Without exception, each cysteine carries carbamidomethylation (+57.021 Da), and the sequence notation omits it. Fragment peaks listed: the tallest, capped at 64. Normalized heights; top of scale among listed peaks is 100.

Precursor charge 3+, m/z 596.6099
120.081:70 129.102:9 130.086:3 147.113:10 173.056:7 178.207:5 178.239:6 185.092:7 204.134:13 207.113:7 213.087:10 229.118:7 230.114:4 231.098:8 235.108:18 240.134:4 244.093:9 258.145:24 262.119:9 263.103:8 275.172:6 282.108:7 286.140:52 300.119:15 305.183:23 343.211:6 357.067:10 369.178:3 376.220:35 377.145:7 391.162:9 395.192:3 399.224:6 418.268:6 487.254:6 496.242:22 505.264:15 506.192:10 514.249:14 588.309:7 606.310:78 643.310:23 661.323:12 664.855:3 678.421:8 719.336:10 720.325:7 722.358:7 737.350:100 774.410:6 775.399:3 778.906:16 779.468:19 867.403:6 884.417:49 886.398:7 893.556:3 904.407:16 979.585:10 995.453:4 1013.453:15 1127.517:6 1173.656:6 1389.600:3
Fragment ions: 120.081 -> F immonium | 129.102 -> y1-H2O | 130.086 -> y1-NH3 | 147.113 -> y1 | 173.056 -> b2 | 213.087 -> internal-TE-H2O | 229.118 -> internal-ID | 230.114 -> internal-TQ | 231.098 -> internal-TE | 235.108 -> internal-DF-CO | 244.093 -> internal-NE | 258.145 -> a3 | 262.119 -> internal-FN | 263.103 -> internal-DF | 275.172 -> y2 | 286.140 -> b3 | 369.178 -> y6(2+) | 376.220 -> y3 | 377.145 -> internal-DFN | 391.162 -> internal-FNE | 399.224 -> b4 | 487.254 -> y4-H2O | 496.242 -> b5-H2O | 505.264 -> y4 | 506.192 -> internal-DFNE | 514.249 -> b5 | 606.310 -> y5 | 643.310 -> b6-H2O | 661.323 -> b6 | 719.336 -> y6-H2O | 720.325 -> y6-NH3 | 737.350 -> y6 | 884.417 -> y7 | 886.398 -> b8-H2O | 904.407 -> b8 | 995.453 -> y8-H2O | 1013.453 -> y8 | 1389.600 -> y11
Candidates, best first:
1) DGLIDFNEFMTETQK - 0.99
Modified residues: none; Elemental formula: C78H118N18O28S; Calculated monoisotopic mass: 1786.8084 Da; Matched intensity: 77%; Cleavages seen: 13 of 14; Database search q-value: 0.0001; Precursor neutral mass: 1786.808 Da; Order not shown by the fragments: D1-G2

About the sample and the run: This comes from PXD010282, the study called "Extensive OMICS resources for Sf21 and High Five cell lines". The study's record names Spodoptera frugiperda and Trichoplusia ni. Recorded for this sample: strain: High Five; material: cells; extract: tryptic peptides, high pH reversed-phase prefractionated; method: MaxQuant Andromeda peak list, HCD FTMS. Peptides were generated by digestion with trypsin. The software merged each recognised isotope cluster into one peak at charge 1.